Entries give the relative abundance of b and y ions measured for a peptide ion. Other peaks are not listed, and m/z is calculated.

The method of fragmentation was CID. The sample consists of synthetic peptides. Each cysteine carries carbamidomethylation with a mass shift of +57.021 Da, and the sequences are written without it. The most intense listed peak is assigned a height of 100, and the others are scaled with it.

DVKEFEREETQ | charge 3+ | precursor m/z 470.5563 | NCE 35
MZ:147.076; rel:11; id:y(1)+ | MZ:172.102; rel:1; id:b(3)++ | MZ:215.103; rel:5; id:b(2)+ | MZ:236.624; rel:1; id:b(4)++ | MZ:248.124; rel:8; id:y(2)+
MZ:310.158; rel:1; id:b(5)++ | MZ:331.659; rel:1; id:y(5)++ | MZ:343.198; rel:1; id:b(3)+ | MZ:374.679; rel:3; id:b(6)++ | MZ:377.167; rel:1; id:y(3)+
MZ:396.180; rel:1; id:y(6)++ | MZ:452.730; rel:8; id:b(7)++ | MZ:469.714; rel:1; id:y(7)++ | MZ:472.240; rel:1; id:b(4)+ | MZ:506.209; rel:1; id:y(4)+
MZ:517.251; rel:3; id:b(8)++ | MZ:534.236; rel:2; id:y(8)++ | MZ:581.772; rel:48; id:b(9)++ | MZ:598.283; rel:18; id:y(9)++ | MZ:619.309; rel:2; id:b(5)+
MZ:632.296; rel:100; id:b(10)++ | MZ:647.817; rel:1; id:y(10)++ | MZ:662.310; rel:2; id:y(5)+ | MZ:748.351; rel:1; id:b(6)+ | MZ:791.353; rel:1; id:y(6)+
MZ:904.452; rel:1; id:b(7)+ | MZ:1033.495; rel:1; id:b(8)+ | MZ:1067.464; rel:1; id:y(8)+ | MZ:1162.537; rel:1; id:b(9)+

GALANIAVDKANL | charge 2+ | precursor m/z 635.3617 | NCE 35
MZ:242.150; rel:5; id:b(3)+ | MZ:246.145; rel:15; id:y(2)+ | MZ:313.187; rel:6; id:b(4)+ | MZ:317.182; rel:5; id:y(3)+ | MZ:330.190; rel:1; id:y(6)++
MZ:422.250; rel:1; id:y(8)++ | MZ:427.230; rel:5; id:b(5)+ | MZ:445.277; rel:13; id:y(4)+ | MZ:477.274; rel:7; id:b(10)++ | MZ:479.272; rel:1; id:y(9)++
MZ:512.793; rel:15; id:b(11)++ | MZ:514.790; rel:4; id:y(10)++ | MZ:540.314; rel:34; id:b(6)+ | MZ:560.304; rel:51; id:y(5)+ | MZ:569.814; rel:85; id:b(12)++
MZ:571.332; rel:13; id:y(11)++ | MZ:611.351; rel:10; id:b(7)+ | MZ:659.372; rel:34; id:y(6)+ | MZ:710.420; rel:23; id:b(8)+ | MZ:730.409; rel:100; id:y(7)+
MZ:825.446; rel:14; id:b(9)+ | MZ:843.493; rel:15; id:y(8)+ | MZ:953.541; rel:18; id:b(10)+ | MZ:957.536; rel:20; id:y(9)+ | MZ:1024.579; rel:67; id:b(11)+
MZ:1028.573; rel:9; id:y(10)+ | MZ:1138.621; rel:4; id:b(12)+ | MZ:1141.658; rel:1; id:y(11)+

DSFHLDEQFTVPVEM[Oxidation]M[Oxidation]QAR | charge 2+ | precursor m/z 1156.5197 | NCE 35
MZ:374.215; rel:1; id:y(3)+ | MZ:487.194; rel:4; id:b(4)+ | MZ:521.250; rel:1; id:y(4)+ | MZ:560.241; rel:1; id:b(9)++ | MZ:597.286; rel:1; id:y(10)++
MZ:600.278; rel:6; id:b(5)+ | MZ:610.765; rel:1; id:b(10)++ | MZ:660.299; rel:1; id:b(11)++ | MZ:668.285; rel:4; id:y(5)+ | MZ:715.305; rel:10; id:b(6)+
MZ:758.359; rel:1; id:b(13)++ | MZ:797.328; rel:4; id:y(6)+ | MZ:799.371; rel:1; id:y(13)++ | MZ:844.347; rel:7; id:b(7)+ | MZ:856.885; rel:1; id:y(14)++
MZ:896.396; rel:1; id:y(7)+ | MZ:896.398; rel:1; id:b(15)++ | MZ:913.427; rel:1; id:y(15)++ | MZ:972.406; rel:14; id:b(8)+ | MZ:993.449; rel:100; id:y(8)+
MZ:1033.945; rel:1; id:b(17)++ | MZ:1055.490; rel:2; id:y(17)++ | MZ:1069.464; rel:1; id:b(18)++ | MZ:1092.518; rel:22; id:y(9)+ | MZ:1119.474; rel:16; id:b(9)+
MZ:1193.565; rel:11; id:y(10)+ | MZ:1220.522; rel:8; id:b(10)+ | MZ:1319.590; rel:47; id:b(11)+ | MZ:1340.634; rel:9; id:y(11)+ | MZ:1416.643; rel:1; id:b(12)+
MZ:1468.692; rel:3; id:y(12)+ | MZ:1515.711; rel:4; id:b(13)+ | MZ:1597.735; rel:5; id:y(13)+ | MZ:1644.754; rel:2; id:b(14)+ | MZ:1712.762; rel:5; id:y(14)+
MZ:1791.789; rel:1; id:b(15)+ | MZ:1825.846; rel:2; id:y(15)+ | MZ:1938.825; rel:1; id:b(16)+

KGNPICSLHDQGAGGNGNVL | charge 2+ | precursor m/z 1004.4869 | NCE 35
MZ:300.167; rel:1; id:b(3)+ | MZ:345.213; rel:1; id:y(3)+ | MZ:397.219; rel:1; id:b(4)+ | MZ:402.235; rel:1; id:y(4)+ | MZ:510.303; rel:3; id:b(5)+
MZ:516.278; rel:1; id:y(5)+ | MZ:573.299; rel:1; id:y(6)+ | MZ:625.801; rel:1; id:b(11)++ | MZ:626.307; rel:1; id:y(13)++ | MZ:630.321; rel:3; id:y(7)+
MZ:654.312; rel:1; id:b(12)++ | MZ:670.334; rel:5; id:b(6)+ | MZ:689.830; rel:2; id:b(13)++ | MZ:701.358; rel:2; id:y(8)+ | MZ:718.341; rel:1; id:b(14)++
MZ:746.852; rel:2; id:b(15)++ | MZ:757.366; rel:3; id:b(7)+ | MZ:758.379; rel:5; id:y(9)+ | MZ:803.873; rel:10; id:b(16)++ | MZ:806.381; rel:1; id:y(16)++
MZ:832.384; rel:4; id:b(17)++ | MZ:854.907; rel:2; id:y(17)++ | MZ:870.450; rel:15; id:b(8)+ | MZ:886.438; rel:9; id:y(10)+ | MZ:889.405; rel:40; id:b(18)++
MZ:911.929; rel:2; id:y(18)++ | MZ:938.940; rel:100; id:b(19)++ | MZ:940.439; rel:8; id:y(19)++ | MZ:1007.509; rel:4; id:b(9)+ | MZ:1122.536; rel:31; id:b(10)+
MZ:1138.524; rel:14; id:y(12)+ | MZ:1250.595; rel:17; id:b(11)+ | MZ:1251.608; rel:9; id:y(13)+ | MZ:1307.616; rel:6; id:b(12)+ | MZ:1338.640; rel:6; id:y(14)+
MZ:1378.653; rel:16; id:b(13)+ | MZ:1435.675; rel:4; id:b(14)+ | MZ:1492.696; rel:3; id:b(15)+ | MZ:1498.670; rel:6; id:y(15)+ | MZ:1606.739; rel:1; id:b(16)+
MZ:1611.754; rel:1; id:y(16)+ | MZ:1663.760; rel:1; id:b(17)+ | MZ:1708.807; rel:4; id:y(17)+ | MZ:1777.803; rel:1; id:b(18)+ | MZ:1822.850; rel:1; id:y(18)+
MZ:1879.872; rel:1; id:y(19)+

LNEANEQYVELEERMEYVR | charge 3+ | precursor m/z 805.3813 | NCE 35
MZ:228.134; rel:1; id:b(2)+ | MZ:274.187; rel:1; id:y(2)+ | MZ:349.171; rel:1; id:y(5)++ | MZ:357.177; rel:5; id:b(3)+ | MZ:427.221; rel:4; id:y(6)++
MZ:428.214; rel:5; id:b(4)+ | MZ:437.251; rel:2; id:y(3)+ | MZ:491.742; rel:3; id:y(7)++ | MZ:542.257; rel:2; id:b(5)+ | MZ:556.264; rel:7; id:y(8)++
MZ:566.293; rel:2; id:y(4)+ | MZ:612.806; rel:10; id:y(9)++ | MZ:671.299; rel:4; id:b(6)+ | MZ:677.327; rel:15; id:y(10)++ | MZ:697.334; rel:4; id:y(5)+
MZ:726.861; rel:21; id:y(11)++ | MZ:859.405; rel:2; id:b(14)++ | MZ:872.422; rel:39; id:y(13)++ | MZ:924.925; rel:2; id:b(15)++ | MZ:936.943; rel:28; id:y(14)++
MZ:982.477; rel:1; id:y(7)+ | MZ:989.447; rel:4; id:b(16)++ | MZ:993.965; rel:79; id:y(15)++ | MZ:1029.484; rel:73; id:y(16)++ | MZ:1070.978; rel:3; id:b(17)++
MZ:1094.005; rel:100; id:y(17)++ | MZ:1111.520; rel:2; id:y(8)+ | MZ:1120.512; rel:3; id:b(18)++ | MZ:1190.532; rel:1; id:b(10)+ | MZ:1224.604; rel:1; id:y(9)+
MZ:1353.647; rel:1; id:y(10)+ | MZ:1432.659; rel:1; id:b(12)+ | MZ:1452.715; rel:1; id:y(11)+

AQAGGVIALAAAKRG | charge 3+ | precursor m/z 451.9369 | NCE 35
MZ:180.621; rel:1; id:y(3)++ | MZ:200.103; rel:13; id:b(2)+ | MZ:216.140; rel:1; id:y(4)++ | MZ:232.140; rel:1; id:y(2)+ | MZ:271.140; rel:4; id:b(3)+
MZ:287.177; rel:1; id:y(6)++ | MZ:328.162; rel:1; id:b(4)+ | MZ:360.235; rel:1; id:y(3)+ | MZ:379.238; rel:1; id:y(8)++ | MZ:385.183; rel:1; id:b(5)+
MZ:431.272; rel:1; id:y(4)+ | MZ:435.780; rel:2; id:y(9)++ | MZ:484.251; rel:1; id:b(6)+ | MZ:485.314; rel:1; id:y(10)++ | MZ:502.310; rel:1; id:y(5)+
MZ:513.825; rel:2; id:y(11)++ | MZ:542.335; rel:35; id:y(12)++ | MZ:573.347; rel:1; id:y(6)+ | MZ:577.854; rel:100; id:y(13)++ | MZ:597.336; rel:1; id:b(7)+
MZ:639.886; rel:1; id:b(14)++ | MZ:641.883; rel:1; id:y(14)++ | MZ:668.373; rel:1; id:b(8)+ | MZ:686.431; rel:1; id:y(7)+ | MZ:757.468; rel:1; id:y(8)+
MZ:781.457; rel:1; id:b(9)+ | MZ:852.494; rel:1; id:b(10)+ | MZ:870.552; rel:1; id:y(9)+ | MZ:923.531; rel:1; id:b(11)+

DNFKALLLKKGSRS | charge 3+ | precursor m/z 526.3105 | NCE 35
MZ:175.095; rel:4; id:y(3)++ | MZ:230.077; rel:20; id:b(2)+ | MZ:253.124; rel:6; id:b(4)++ | MZ:262.151; rel:8; id:y(2)+ | MZ:267.653; rel:13; id:y(5)++
MZ:331.701; rel:25; id:y(6)++ | MZ:345.184; rel:4; id:b(6)++ | MZ:349.183; rel:10; id:y(3)+ | MZ:377.146; rel:11; id:b(3)+ | MZ:388.243; rel:17; id:y(7)++
MZ:401.727; rel:10; id:b(7)++ | MZ:406.204; rel:87; id:y(4)+ | MZ:444.785; rel:20; id:y(8)++ | MZ:458.269; rel:14; id:b(8)++ | MZ:501.327; rel:62; id:y(9)++
MZ:505.241; rel:30; id:b(4)+ | MZ:522.316; rel:1; id:b(9)++ | MZ:534.299; rel:76; id:y(5)+ | MZ:536.846; rel:52; id:y(10)++ | MZ:576.278; rel:12; id:b(5)+
MZ:586.364; rel:36; id:b(10)++ | MZ:600.893; rel:67; id:y(11)++ | MZ:614.874; rel:22; id:b(11)++ | MZ:658.390; rel:21; id:b(12)++ | MZ:662.394; rel:49; id:y(6)+
MZ:674.427; rel:100; id:y(12)++ | MZ:689.362; rel:20; id:b(6)+ | MZ:731.449; rel:8; id:y(13)++ | MZ:736.441; rel:52; id:b(13)++ | MZ:775.478; rel:15; id:y(7)+
MZ:802.446; rel:25; id:b(7)+ | MZ:888.562; rel:8; id:y(8)+ | MZ:915.530; rel:20; id:b(8)+ | MZ:1001.647; rel:1; id:y(9)+ | MZ:1043.625; rel:6; id:b(9)+
MZ:1072.684; rel:1; id:y(10)+

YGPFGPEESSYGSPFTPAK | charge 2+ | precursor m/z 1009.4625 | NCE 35
MZ:315.203; rel:9; id:y(3)+ | MZ:318.145; rel:1; id:b(3)+ | MZ:416.250; rel:6; id:y(4)+ | MZ:465.213; rel:3; id:b(4)+ | MZ:484.248; rel:1; id:y(9)++
MZ:522.235; rel:8; id:b(5)+ | MZ:563.319; rel:1; id:y(5)+ | MZ:571.280; rel:1; id:y(11)++ | MZ:619.287; rel:1; id:b(6)+ | MZ:660.372; rel:30; id:y(6)+
MZ:747.404; rel:8; id:y(7)+ | MZ:748.330; rel:7; id:b(7)+ | MZ:777.360; rel:4; id:y(15)++ | MZ:804.425; rel:23; id:y(8)+ | MZ:850.894; rel:2; id:y(16)++
MZ:877.373; rel:10; id:b(8)+ | MZ:899.420; rel:100; id:y(17)++ | MZ:927.931; rel:18; id:y(18)++ | MZ:964.405; rel:6; id:b(9)+ | MZ:967.488; rel:12; id:y(9)+
MZ:1051.437; rel:3; id:b(10)+ | MZ:1054.520; rel:15; id:y(10)+ | MZ:1141.552; rel:31; id:y(11)+ | MZ:1214.500; rel:6; id:b(11)+ | MZ:1270.595; rel:13; id:y(12)+
MZ:1271.521; rel:11; id:b(12)+ | MZ:1358.554; rel:13; id:b(13)+ | MZ:1399.638; rel:2; id:y(13)+ | MZ:1455.606; rel:1; id:b(14)+ | MZ:1496.690; rel:43; id:y(14)+
MZ:1553.712; rel:35; id:y(15)+ | MZ:1602.675; rel:6; id:b(15)+ | MZ:1700.780; rel:3; id:y(16)+ | MZ:1703.722; rel:11; id:b(16)+ | MZ:1797.833; rel:1; id:y(17)+
MZ:1800.775; rel:1; id:b(17)+ | MZ:1854.854; rel:1; id:y(18)+ | MZ:1871.812; rel:2; id:b(18)+

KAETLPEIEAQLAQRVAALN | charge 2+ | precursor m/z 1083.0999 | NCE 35
MZ:317.182; rel:1; id:y(3)+ | MZ:329.182; rel:1; id:b(3)+ | MZ:388.219; rel:1; id:y(4)+ | MZ:430.230; rel:1; id:b(4)+ | MZ:487.287; rel:1; id:y(5)+
MZ:542.317; rel:1; id:y(10)++ | MZ:543.314; rel:18; id:b(5)+ | MZ:640.366; rel:2; id:b(6)+ | MZ:642.357; rel:1; id:y(12)++ | MZ:643.389; rel:3; id:y(6)+
MZ:662.361; rel:1; id:b(12)++ | MZ:698.899; rel:1; id:y(13)++ | MZ:761.909; rel:1; id:b(14)++ | MZ:763.420; rel:1; id:y(14)++ | MZ:769.409; rel:4; id:b(7)+
MZ:771.447; rel:5; id:y(7)+ | MZ:811.947; rel:1; id:y(15)++ | MZ:839.960; rel:4; id:b(15)++ | MZ:842.484; rel:10; id:y(8)+ | MZ:868.489; rel:2; id:y(16)++
MZ:882.493; rel:8; id:b(8)+ | MZ:889.494; rel:9; id:b(16)++ | MZ:919.013; rel:1; id:y(17)++ | MZ:925.013; rel:33; id:b(17)++ | MZ:955.568; rel:6; id:y(9)+
MZ:960.531; rel:37; id:b(18)++ | MZ:983.534; rel:1; id:y(18)++ | MZ:1011.536; rel:8; id:b(9)+ | MZ:1017.073; rel:100; id:b(19)++ | MZ:1019.052; rel:4; id:y(19)++
MZ:1082.573; rel:1; id:b(10)+ | MZ:1083.627; rel:1; id:y(10)+ | MZ:1154.664; rel:11; id:y(11)+ | MZ:1210.631; rel:4; id:b(11)+ | MZ:1283.707; rel:12; id:y(12)+
MZ:1323.715; rel:7; id:b(12)+ | MZ:1394.753; rel:5; id:b(13)+ | MZ:1396.791; rel:7; id:y(13)+ | MZ:1522.811; rel:4; id:b(14)+ | MZ:1525.833; rel:2; id:y(14)+
MZ:1622.886; rel:56; id:y(15)+ | MZ:1678.912; rel:2; id:b(15)+ | MZ:1735.970; rel:3; id:y(16)+ | MZ:1777.981; rel:1; id:b(16)+ | MZ:1837.018; rel:3; id:y(17)+
MZ:1849.018; rel:1; id:b(17)+ | MZ:1920.055; rel:1; id:b(18)+ | MZ:1966.060; rel:1; id:y(18)+